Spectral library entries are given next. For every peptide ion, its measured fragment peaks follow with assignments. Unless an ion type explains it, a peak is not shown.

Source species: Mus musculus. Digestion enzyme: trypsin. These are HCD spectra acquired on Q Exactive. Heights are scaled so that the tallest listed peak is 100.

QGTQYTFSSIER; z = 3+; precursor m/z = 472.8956
BEGIN PEAKS
120.081:100 <Imm-F>
136.076:50 <Imm-Y>
158.092:12 <a2+>
169.061:5 <b2-NH3+>
173.128:15 <int. SI-CO>
175.119:56 <y1+>
201.123:11 <int. SI>
212.103:6 <int. TQ-H2O>
230.113:5 <int. TQ>
244.130:7 <y4-NH3++>
269.125:16 <b3-H2O+>
270.105:4 <b3-NH3+>
287.134:13 <b3+>
304.162:11 <y2+>
397.183:12 <b4-H2O+>
398.168:5 <b4-NH3+>
415.194:9 <b4+>
417.248:10 <y3+>
504.277:24 <y4+>
560.245:4 <b5-H2O+>
561.227:4 <b5-NH3+>
591.310:42 <y5+>
661.292:4 <b6-H2O+>
720.368:4 <y6-H2O+>
738.378:23 <y6+>
END PEAKS
Certainty: 0.99

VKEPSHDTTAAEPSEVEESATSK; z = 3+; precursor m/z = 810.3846
BEGIN PEAKS
129.102:74 <y1-H2O+>
130.086:7 <y1-NH3+>
147.113:11 <y1+>
157.097:15 <int. PS-CO>
167.081:9 <int. PS-H2O>
173.091:5 <int. TA>
185.092:21 <int. PS>
201.086:8 <int. AE>
217.081:10 <int. DT>
228.171:16 <b2+>
234.145:14 <y2+>
296.123:17 <int. EPS-H2O>
314.134:24 <int. EPS>
335.193:16 <y3+>
357.215:16 <b3+>
406.230:11 <y4+>
437.175:11 <int. PSHD>
493.260:24 <y5+>
533.764:6 <b10++>
542.245:6 <int. PSEVE>
569.279:7 <b11++>
582.276:12 <y11++>
622.304:23 <y6+>
733.331:7 <y7-H2O+>
751.347:46 <y7+>
793.386:10 <b7+>
850.417:34 <y8+>
961.450:5 <y9-H2O+>
979.457:22 <y9+>
1066.494:50 <y10+>
1137.556:18 <b11+>
1145.539:13 <y11-H2O+>
1163.543:100 <y11+>
1266.597:44 <b12+>
END PEAKS
Certainty: 0.99

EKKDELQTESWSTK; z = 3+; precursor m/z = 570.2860
BEGIN PEAKS
129.102:100 <y1-H2O+>
130.086:25 <y1-NH3+>
147.113:37 <y1+>
159.092:25 <y3-H2O++>
203.102:7 <int. TE-CO>
213.086:7 <int. TE-H2O>
230.150:7 <a2+>
231.098:6 <int. TE>
240.135:18 <b2-H2O+>
245.078:6 <int. DE>
248.160:21 <y2+>
258.146:7 <b2+>
335.192:40 <y3+>
483.258:18 <b4-H2O+>
521.274:15 <y4+>
590.292:6 <y5-H2O+>
608.303:51 <y5+>
612.298:14 <b5-H2O+>
719.338:9 <y6-H2O+>
725.386:11 <b6-H2O+>
737.348:26 <y6+>
820.389:6 <y7-H2O+>
838.393:50 <y7+>
949.429:19 <y8-NH3+>
966.456:8 <y8+>
END PEAKS
Certainty: 0.99